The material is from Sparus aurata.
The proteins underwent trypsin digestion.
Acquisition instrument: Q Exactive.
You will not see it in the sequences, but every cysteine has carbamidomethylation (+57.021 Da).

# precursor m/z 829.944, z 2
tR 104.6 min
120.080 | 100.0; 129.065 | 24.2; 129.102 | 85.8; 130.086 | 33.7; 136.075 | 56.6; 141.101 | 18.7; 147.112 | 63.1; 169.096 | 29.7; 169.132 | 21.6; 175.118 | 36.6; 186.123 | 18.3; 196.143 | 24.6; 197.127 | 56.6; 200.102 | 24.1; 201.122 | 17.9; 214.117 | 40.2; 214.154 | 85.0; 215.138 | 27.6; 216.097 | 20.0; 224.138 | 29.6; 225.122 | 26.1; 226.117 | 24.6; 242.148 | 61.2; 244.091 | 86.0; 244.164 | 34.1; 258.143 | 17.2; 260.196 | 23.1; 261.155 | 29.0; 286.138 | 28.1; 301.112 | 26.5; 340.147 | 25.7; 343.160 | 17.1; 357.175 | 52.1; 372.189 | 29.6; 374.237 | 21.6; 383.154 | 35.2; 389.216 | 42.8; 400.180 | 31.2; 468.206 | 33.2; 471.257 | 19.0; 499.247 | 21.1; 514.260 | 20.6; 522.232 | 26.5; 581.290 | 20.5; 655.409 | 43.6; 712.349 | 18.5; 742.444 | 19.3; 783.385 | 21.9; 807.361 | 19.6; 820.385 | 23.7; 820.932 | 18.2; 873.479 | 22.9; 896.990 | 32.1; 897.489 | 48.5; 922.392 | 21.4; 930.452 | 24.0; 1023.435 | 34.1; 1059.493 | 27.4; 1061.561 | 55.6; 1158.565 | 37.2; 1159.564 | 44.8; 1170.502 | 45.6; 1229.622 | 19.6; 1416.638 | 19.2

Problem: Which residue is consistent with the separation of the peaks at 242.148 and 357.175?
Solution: The difference is 115.027, which corresponds to aspartate (D), residue mass 115.027.

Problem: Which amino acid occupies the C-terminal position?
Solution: Lysine (K)

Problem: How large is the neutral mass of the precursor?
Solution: The expression (m/z − 1.00728) × 2 evaluates to 1657.873 Da.

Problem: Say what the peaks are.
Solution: 147.112 y1; 261.155 y2; 374.237 y3; 655.409 y6; 742.444 y7; 873.479 y8; 1061.561 y10; 242.148 b2; 357.175 b3; 129.102 y1-H2O; 130.086 y1-NH3; 224.138 b2-H2O; 225.122 b2-NH3; 340.147 b3-NH3; 468.206 b4-NH3; 581.290 b5-NH3; 214.154 a2; 820.932 p-H2O^2

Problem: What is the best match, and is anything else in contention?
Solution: QLDQLSTMSPALLNK [firm, 99%]
Apparently also in the isolation window: VNEGVVEFASYSDLK [z=2] - 214.117 b2; 260.196 y2; 343.160 b3; 400.180 b4; 499.247 b5; 712.349 y6; 783.385 y7; 930.452 y8; 1059.493 y9; 1158.565 y10